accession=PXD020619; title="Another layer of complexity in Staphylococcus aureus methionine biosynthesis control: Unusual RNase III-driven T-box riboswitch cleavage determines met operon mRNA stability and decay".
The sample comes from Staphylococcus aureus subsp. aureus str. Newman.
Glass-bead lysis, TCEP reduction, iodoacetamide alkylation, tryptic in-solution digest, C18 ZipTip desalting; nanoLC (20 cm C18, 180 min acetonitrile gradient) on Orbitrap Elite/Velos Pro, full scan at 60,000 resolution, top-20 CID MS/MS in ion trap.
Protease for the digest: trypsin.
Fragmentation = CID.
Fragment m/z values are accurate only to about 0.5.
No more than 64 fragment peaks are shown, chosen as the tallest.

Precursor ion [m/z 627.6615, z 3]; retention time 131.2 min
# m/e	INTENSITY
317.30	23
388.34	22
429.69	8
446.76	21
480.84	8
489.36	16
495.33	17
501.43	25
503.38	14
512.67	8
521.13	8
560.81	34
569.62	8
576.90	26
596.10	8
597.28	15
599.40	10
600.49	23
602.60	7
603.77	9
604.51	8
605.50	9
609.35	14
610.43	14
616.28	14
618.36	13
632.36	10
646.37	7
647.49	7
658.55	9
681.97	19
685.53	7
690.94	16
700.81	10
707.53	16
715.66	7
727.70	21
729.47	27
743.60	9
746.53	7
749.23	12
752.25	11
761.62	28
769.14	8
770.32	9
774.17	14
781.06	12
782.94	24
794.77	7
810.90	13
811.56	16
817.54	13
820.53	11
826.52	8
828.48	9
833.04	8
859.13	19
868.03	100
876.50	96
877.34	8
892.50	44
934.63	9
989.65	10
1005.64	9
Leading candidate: AGKTEIEYLDEMIAGIK
ID confidence: 99%
Mods: none
Chemical formula: C83H137N19O28S
Monoisotopic mass: 1879.9601 Da
Matched intensity: 58%
Taxon: Staphylococcus aureus
Fragment matches:
- y3, 317.30
- y4, 388.34
- b8(2+), 446.76
- y9(2+), 495.33
- y5, 501.43
- b9(2+), 503.38
- b10(2+), 560.81
- y10(2+), 576.90
- b6, 600.49
- y6, 632.36
- b12(2+), 690.94
- b7, 729.47
- y7, 761.62
- b14(2+), 782.94
- b15(2+), 811.56
- b16-H2O(2+), 859.13
- b16(2+), 868.03
- y8, 876.50
- y8 13C, 877.34
- b8, 892.50
- y9, 989.65
- b9, 1005.64